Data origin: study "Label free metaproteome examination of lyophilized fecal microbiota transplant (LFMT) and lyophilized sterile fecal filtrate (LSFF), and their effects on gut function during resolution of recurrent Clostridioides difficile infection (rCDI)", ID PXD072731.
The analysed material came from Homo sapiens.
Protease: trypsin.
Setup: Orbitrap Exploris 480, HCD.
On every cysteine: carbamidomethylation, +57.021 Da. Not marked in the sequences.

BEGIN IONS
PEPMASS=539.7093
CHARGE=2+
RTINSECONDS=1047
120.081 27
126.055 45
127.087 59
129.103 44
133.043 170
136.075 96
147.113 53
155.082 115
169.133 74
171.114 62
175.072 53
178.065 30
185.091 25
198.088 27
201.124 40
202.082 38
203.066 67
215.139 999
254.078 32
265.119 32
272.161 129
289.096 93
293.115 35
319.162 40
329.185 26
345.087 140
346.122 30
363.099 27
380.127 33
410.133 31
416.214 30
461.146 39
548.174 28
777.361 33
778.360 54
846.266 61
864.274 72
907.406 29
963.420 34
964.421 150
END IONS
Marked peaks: {"y2": 215.14, "y3": 272.16, "y4": 329.19, "y5": 416.21, "b2": 203.07, "b3": 363.10, "b5": 548.17, "b9": 864.27, "b3-H2O": 345.09, "b9-H2O": 846.27, "a2": 175.07, "internal GP-CO": 127.09, "internal GP": 155.08, "internal SGG": 202.08, "internal CQ": 289.10, "internal CQGD": 461.15, "imm(C(cam))": 133.04}
ID: DSCQGDSGGPV - 99%
Calculated mass: 1077.4033 Da | Error: +0.7 ppm | Bond coverage: 7 of 10 | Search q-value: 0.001